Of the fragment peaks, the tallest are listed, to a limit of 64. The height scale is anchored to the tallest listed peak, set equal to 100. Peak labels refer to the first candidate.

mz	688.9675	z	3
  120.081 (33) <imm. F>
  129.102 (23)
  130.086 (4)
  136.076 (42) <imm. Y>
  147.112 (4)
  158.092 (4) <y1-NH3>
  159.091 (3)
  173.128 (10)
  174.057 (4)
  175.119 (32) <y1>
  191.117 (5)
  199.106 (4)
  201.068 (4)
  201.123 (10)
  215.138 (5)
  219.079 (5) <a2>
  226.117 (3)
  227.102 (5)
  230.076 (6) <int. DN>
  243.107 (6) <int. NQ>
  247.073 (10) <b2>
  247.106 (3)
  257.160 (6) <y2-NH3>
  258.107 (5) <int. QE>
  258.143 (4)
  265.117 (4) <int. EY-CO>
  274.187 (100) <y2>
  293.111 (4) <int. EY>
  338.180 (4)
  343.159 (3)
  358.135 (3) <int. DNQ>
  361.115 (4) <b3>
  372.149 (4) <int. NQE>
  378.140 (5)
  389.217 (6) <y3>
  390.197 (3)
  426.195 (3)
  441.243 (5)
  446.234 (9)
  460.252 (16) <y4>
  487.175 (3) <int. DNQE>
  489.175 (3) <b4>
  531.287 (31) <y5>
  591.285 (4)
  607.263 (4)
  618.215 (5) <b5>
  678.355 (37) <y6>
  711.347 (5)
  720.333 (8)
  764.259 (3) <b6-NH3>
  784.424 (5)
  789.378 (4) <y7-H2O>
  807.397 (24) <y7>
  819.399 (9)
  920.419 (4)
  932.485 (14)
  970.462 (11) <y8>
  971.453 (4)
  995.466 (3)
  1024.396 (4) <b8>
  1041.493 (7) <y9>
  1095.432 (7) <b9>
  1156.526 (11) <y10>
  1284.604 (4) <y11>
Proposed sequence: MDNQEYKDAYEFAADVR 99%
Calculated mass: 2063.8895 Da
Error: -4.3 ppm
Explained intensity: 71%
From protein: Bromodomain testis-specific protein (Brdt, Q91Y44)
Location: 325-341
Order taken from the database: M1-D2

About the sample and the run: Sample origin: Mus musculus. Conditions of this sample: material: male germ cells; time: round spermatids; fraction: fraction 1. Digest: trypsin. Fragment spectra were generated by HCD and measured on Q Exactive HF.